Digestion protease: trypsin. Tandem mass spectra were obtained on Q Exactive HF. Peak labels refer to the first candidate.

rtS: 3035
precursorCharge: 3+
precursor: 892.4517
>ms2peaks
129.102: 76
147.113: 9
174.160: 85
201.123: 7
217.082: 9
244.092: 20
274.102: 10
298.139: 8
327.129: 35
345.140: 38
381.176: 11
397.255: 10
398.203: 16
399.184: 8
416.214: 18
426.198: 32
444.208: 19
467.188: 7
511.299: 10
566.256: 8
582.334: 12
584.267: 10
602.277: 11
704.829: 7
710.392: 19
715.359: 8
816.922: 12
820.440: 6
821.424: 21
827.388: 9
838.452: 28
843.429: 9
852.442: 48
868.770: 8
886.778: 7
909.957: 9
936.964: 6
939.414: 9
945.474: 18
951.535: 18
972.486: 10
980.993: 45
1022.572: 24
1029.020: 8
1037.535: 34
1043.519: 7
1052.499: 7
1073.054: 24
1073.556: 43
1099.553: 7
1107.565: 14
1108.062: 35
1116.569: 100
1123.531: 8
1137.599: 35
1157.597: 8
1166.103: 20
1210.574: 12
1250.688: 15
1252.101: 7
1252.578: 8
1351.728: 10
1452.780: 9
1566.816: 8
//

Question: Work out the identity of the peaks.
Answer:
147.113  y_1 +K
397.255  y_3 +HL
511.299  y_4 +N
582.334  y_5 +A
710.392  y_6 +Q
838.452  y_7 +Q
951.535  y_8 +I
1022.572  y_9 +A
1137.599  y_10 +D
1250.688  y_11 +I
1351.728  y_12 +T
1452.780  y_13 +T
1566.816  y_14 +N
852.442  y_15 2+ +H
909.957  y_16 2+ +D
945.474  y_17 2+ +A
980.993  y_18 2+ +A
1037.535  y_19 2+ +I
1073.054  y_20 2+ +A
1116.569  y_21 2+ +S
1166.103  y_22 2+ +V
868.770  y_25 3+ +GDT
244.092  b_3 +AGD
345.140  b_4 +T
444.208  b_5 +V
602.277  b_7 +SA
715.359  b_8 +I
827.388  b_17 2+
129.102  y_1-H2O
821.424  y_7-NH3
936.964  y_17-NH3 2+
972.486  y_18-NH3 2+
1029.020  y_19-NH3 2+
1107.565  y_21-H2O 2+
1108.062  y_21-NH3 2+
1157.597  y_22-NH3 2+
327.129  b_4-H2O
426.198  b_5-H2O
584.267  b_7-H2O
416.214  a_5
886.778  prec-NH3 3+
201.123  internal TV
217.082  internal DT
274.102  internal GDT
1073.556  y_20 2+ isotope

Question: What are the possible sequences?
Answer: AGDTVSAIAADHNTTIDAIQQANHLK, very high, 99%